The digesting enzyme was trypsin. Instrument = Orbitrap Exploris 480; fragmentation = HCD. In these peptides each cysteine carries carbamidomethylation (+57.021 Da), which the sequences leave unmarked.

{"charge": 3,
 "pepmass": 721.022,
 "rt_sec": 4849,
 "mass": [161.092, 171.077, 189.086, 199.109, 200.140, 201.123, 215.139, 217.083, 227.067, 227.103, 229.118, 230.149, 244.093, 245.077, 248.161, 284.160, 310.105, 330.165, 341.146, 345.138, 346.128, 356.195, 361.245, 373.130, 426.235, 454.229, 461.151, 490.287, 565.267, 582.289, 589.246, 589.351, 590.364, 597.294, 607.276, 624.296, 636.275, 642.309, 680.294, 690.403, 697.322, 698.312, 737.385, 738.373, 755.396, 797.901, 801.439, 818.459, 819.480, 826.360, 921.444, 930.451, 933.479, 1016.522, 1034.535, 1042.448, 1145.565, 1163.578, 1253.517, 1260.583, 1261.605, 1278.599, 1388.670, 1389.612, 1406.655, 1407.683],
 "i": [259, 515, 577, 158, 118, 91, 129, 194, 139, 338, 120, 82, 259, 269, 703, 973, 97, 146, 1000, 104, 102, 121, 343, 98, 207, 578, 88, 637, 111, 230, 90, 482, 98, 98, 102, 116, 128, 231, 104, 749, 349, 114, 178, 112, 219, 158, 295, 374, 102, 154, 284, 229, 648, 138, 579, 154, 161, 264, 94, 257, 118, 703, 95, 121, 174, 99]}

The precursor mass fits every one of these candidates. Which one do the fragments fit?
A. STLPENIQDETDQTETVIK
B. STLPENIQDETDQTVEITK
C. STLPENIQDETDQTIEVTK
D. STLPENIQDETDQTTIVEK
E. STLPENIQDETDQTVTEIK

(B)

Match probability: 99%
What each peak is:
m/z 248.161: y2
m/z 361.245: y3
m/z 490.287: y4
m/z 589.351: y5
m/z 690.403: y6
m/z 818.459: y7
m/z 933.479: y8
m/z 1034.535: y9
m/z 1163.578: y10
m/z 582.289: y10 2+
m/z 1278.599: y11
m/z 1406.655: y12
m/z 930.451: y16 2+
m/z 189.086: b2
m/z 642.309: b6
m/z 755.396: b7
m/z 230.149: y2-H2O
m/z 801.439: y7-NH3
m/z 1016.522: y9-H2O
m/z 1145.565: y10-H2O
m/z 1260.583: y11-H2O
m/z 1388.670: y12-H2O
m/z 921.444: y16-H2O 2+
m/z 171.077: b2-H2O
m/z 284.160: b3-H2O
m/z 624.296: b6-H2O
m/z 737.385: b7-H2O
m/z 738.373: b7-NH3
m/z 161.092: a2
m/z 199.109: int(PE-CO)
m/z 201.123: int(TV)
m/z 215.139: int(TL)
m/z 217.083: int(TD)
m/z 227.067: int(DE-H2O)
m/z 227.103: int(PE)
m/z 229.118: int(VE)
m/z 244.093: int(EN)
m/z 245.077: int(DE)
m/z 330.165: int(TVE)
m/z 341.146: int(PEN)
m/z 345.138: int(TDQ)
m/z 356.195: int(NIQ)
m/z 454.229: int(LPEN)
m/z 461.151: int(DETD)